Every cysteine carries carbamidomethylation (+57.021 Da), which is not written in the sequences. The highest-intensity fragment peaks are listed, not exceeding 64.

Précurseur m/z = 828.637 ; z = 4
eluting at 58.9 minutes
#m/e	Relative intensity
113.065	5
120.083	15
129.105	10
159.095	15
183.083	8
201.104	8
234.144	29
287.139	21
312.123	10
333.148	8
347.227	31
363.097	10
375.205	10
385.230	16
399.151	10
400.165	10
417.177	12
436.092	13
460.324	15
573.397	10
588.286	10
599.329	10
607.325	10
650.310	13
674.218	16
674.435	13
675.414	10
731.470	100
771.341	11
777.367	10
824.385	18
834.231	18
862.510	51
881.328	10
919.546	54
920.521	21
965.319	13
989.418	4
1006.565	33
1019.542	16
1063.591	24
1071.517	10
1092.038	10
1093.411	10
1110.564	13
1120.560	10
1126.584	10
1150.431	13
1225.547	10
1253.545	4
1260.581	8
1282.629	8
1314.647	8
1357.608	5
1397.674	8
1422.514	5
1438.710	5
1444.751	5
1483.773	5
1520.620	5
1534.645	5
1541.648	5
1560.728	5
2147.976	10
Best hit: EAESCDCLQGFQLTHSLGGGTGSGMGTLLISK (low, 45%); EAESCDCLQGFQLTHSLGGGTGSGMGTLLLSK (low, 45%)
The sequence fits with Ile and with Leu.
Measured neutral mass: 3310.519 Da
Fragment matches, taking the likeliest candidate: y2 = 234.144 | y3 = 347.227 | y4 = 460.324 | y5 = 573.397 | y6 = 674.435 | y7 = 731.470 | y8 = 862.510 | y9 = 919.546 | y10 = 1006.565 | y11 = 1063.591 | b4 = 417.177 | b8 = 965.319 | b9 = 1093.411 | b10 = 1150.431 | b20 = 2147.976 | b24^2+ = 1225.547 | y1-H2O = 129.105 | b2-H2O = 183.083 | b3-H2O = 312.123 | b4-H2O = 399.151 | b6-H2O = 674.218 | b7-H2O = 834.231 | b13-H2O = 1520.620 | prec-NH3^4+ = 824.385 | internal SCD = 363.097 | internal CDC = 436.092 | immonium F = 120.083

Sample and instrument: Digestion: trypsin.